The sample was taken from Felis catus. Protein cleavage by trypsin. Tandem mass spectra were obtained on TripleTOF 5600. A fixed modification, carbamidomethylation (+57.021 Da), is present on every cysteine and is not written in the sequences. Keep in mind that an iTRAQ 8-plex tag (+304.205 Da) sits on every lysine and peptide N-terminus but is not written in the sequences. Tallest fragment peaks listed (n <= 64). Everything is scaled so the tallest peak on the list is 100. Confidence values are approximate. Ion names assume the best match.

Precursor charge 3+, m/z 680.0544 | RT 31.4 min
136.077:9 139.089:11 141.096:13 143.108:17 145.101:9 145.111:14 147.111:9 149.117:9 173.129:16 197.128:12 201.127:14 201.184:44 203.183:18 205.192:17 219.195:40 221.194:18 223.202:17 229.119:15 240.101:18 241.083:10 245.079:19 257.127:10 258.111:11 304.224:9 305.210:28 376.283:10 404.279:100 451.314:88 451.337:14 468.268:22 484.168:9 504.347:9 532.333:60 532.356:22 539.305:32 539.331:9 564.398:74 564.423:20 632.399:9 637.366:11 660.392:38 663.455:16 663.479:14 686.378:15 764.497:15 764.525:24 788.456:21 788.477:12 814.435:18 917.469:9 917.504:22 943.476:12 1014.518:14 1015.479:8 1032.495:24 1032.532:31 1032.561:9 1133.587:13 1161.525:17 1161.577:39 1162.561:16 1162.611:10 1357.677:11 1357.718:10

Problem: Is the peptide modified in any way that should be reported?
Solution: No modification to report.

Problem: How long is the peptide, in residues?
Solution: Residue count: 12.

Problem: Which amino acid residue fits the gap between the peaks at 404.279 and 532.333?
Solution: The distance between the peaks is 128.054, which fits the residue mass of glutamine (Q), 128.059.

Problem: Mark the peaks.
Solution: 245.079 [internal ED]; 305.210 [whole tag]; 376.283 [a1]; 404.279 [b1]; 451.314 [y1]; 504.347 [a2]; 532.333 [b2]; 564.398 [y2]; 632.399 [a3]; 660.392 [b3]; 663.479 [y3]; 764.525 [y4]; 788.456 [b4]; 917.504 [b5]; 1014.518 [b6-H2O]; 1032.532 [b6]; 1161.577 [b7]; 1357.677 [b9-H2O]

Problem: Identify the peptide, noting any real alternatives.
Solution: VQQQEDEITVLK
Estimated confidence: secure

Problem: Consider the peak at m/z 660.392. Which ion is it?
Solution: m/z 660.392 is identified as b3, representing the first 3 residues (VQQ), charge 1+.

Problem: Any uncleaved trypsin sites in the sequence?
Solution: Count: 0.

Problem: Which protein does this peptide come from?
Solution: EMAP like 4 (EML4, A0ABI7Z535), residues 45 to 56.

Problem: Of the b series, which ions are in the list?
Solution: b1, b2, b3, b4, b5, b6 and b7.